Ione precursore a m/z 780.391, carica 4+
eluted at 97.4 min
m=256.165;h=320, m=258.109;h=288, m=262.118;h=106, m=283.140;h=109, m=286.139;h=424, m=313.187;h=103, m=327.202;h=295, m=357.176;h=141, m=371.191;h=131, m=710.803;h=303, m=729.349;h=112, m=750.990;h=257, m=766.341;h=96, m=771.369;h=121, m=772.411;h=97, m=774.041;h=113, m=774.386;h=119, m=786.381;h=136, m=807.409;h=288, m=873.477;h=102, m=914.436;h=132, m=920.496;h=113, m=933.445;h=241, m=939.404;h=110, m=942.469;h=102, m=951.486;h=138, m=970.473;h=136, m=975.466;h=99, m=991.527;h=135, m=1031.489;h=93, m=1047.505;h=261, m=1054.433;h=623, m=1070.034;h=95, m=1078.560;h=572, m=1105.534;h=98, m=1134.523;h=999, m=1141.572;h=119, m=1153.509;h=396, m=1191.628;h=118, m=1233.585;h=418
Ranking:
#1 EEEDPFFKVPVNKLAAAVSNFGYDLYR - 60%
Precursor neutral mass: 3117.535 Da
What each peak is: 256.17 -> internal LAA | 313.19 -> internal AAAV | 327.20 -> internal LAAA | 729.35 -> y5 | 786.38 -> y6 | 933.45 -> y7 | 942.47 -> y17-NH3++ | 1047.51 -> y8 | 1134.52 -> y9 | 1233.59 -> y10

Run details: Species: Homo sapiens. Conditions of this sample: material: colon mucosal biopsy (sigmoid colon); clinical group: healthy; treatment: RNAlater; time: 0 min before stabilization; method: label-free nanoLC-MS/MS, Q Exactive Plus, positive HCD. Precursor fragmentation: HCD.